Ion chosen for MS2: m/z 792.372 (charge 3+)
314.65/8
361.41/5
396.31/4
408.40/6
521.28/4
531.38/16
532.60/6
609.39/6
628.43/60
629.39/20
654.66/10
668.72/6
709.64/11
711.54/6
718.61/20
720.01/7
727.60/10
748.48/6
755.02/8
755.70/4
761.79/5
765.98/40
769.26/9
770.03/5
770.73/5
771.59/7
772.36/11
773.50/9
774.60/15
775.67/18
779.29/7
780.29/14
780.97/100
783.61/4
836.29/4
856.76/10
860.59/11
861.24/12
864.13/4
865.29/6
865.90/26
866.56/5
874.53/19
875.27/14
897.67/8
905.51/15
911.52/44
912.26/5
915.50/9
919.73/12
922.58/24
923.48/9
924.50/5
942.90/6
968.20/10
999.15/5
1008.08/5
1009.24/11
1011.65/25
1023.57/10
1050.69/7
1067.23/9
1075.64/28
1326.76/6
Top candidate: KDLYANN(+0.98)VMSGGTTMYPGIADR, probability 40% / KDLYAN(+0.98)NVMSGGTTMYPGIADR, probability 35%
Too few site-determining ions to place the modification firmly.
Observed mass: 2374.094 Da
What each peak is for the leading candidate:
628.43: y6
922.58: y8
718.61: b14-H2O++
629.39: y6 isotope
874.53: b16++
531.38: y5
774.60: y7-NH3
905.51: y8-NH3
919.73: b8 or y18-H2O++
727.60: b14++
1023.57: y9
923.48: y8 isotope
1050.69: b9
720.01: y14-H2O++
361.41: y3
1008.08: b19++
999.15: b19-H2O++
836.29: y16++
396.31: y7++

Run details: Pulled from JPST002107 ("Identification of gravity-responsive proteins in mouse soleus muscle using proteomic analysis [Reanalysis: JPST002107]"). Source species: Mus musculus. Experimental condition: strain: C57BL/6J; material: soleus muscle; treatment: hindlimb unloading. Protein digestion was performed with trypsin. The mass spectrometer used for acquisition was LTQ Orbitrap Elite. Fragment tolerance: 0.5 m/z.